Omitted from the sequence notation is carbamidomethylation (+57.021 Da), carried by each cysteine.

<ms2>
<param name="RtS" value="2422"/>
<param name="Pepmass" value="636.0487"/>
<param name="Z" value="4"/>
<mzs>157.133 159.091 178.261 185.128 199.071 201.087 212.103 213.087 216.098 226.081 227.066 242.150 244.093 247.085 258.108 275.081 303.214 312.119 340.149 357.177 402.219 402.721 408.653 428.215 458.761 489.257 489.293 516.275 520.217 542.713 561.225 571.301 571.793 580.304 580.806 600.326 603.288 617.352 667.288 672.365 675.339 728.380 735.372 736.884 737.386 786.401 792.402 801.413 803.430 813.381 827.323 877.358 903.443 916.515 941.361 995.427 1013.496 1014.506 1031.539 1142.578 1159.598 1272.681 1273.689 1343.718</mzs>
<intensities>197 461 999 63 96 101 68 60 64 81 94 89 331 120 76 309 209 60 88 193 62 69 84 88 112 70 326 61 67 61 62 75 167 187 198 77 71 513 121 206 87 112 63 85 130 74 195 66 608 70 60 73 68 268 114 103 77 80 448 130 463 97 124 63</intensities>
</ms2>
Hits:
  NCFRM(ox)TDQEAIQDLWQWRK: 99%
PTMs: oxidation on M5
Monoisotopic mass: 2540.1689 Da
Cleavages seen: 12 of 18
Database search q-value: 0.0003
Organism: Homo sapiens
Peak annotations:
* 303.214 = y2+
* 489.293 = y3+
* 617.352 = y4+
* 803.430 = y5+
* 402.219 = y5++
* 916.515 = y6+
* 458.761 = y6++
* 1031.539 = y7+
* 516.275 = y7++
* 1159.598 = y8+
* 580.304 = y8++
* 1272.681 = y9+
* 1343.718 = y10+
* 672.365 = y10++
* 736.884 = y11++
* 275.081 = b2+
* 941.361 = b7+
* 600.326 = y4-NH3+
* 786.401 = y5-NH3+
* 1014.506 = y7-NH3+
* 1142.578 = y8-NH3+
* 571.301 = y8-H2O++
* 571.793 = y8-NH3++
* 792.402 = y12-NH3++
* 561.225 = b4-NH3+
* 877.358 = b7-CH4SO+
* 247.085 = a2+
* 157.133 = internal AI-CO
* 185.128 = internal AI
* 201.087 = internal EA
* 216.098 = internal DQ-CO
* 242.150 = internal IQ
* 244.093 = internal DQ
* 258.108 = internal QE
* 357.177 = internal IQD
* 428.215 = internal AIQD
* 520.217 = internal RM(ox)TD
* 159.091 = W immonium
* 580.806 = y8++ isotope
* 737.386 = y11++ isotope
* 1273.689 = y9+ isotope

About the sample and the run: Source organism: Homo sapiens. Sample details: strain: HEK293T expressing RUNX1-Clu-Myc; genotype: overexpression of RUNX1-Clu-Myc; treatment: MG132 then Lanatoside C; dose: MG132 5 µM; time: MG132 1 h, then Lanatoside C 6 h. Proteins were digested with trypsin. Spectra were acquired by HCD fragmentation; the instrument was Orbitrap Fusion Lumos.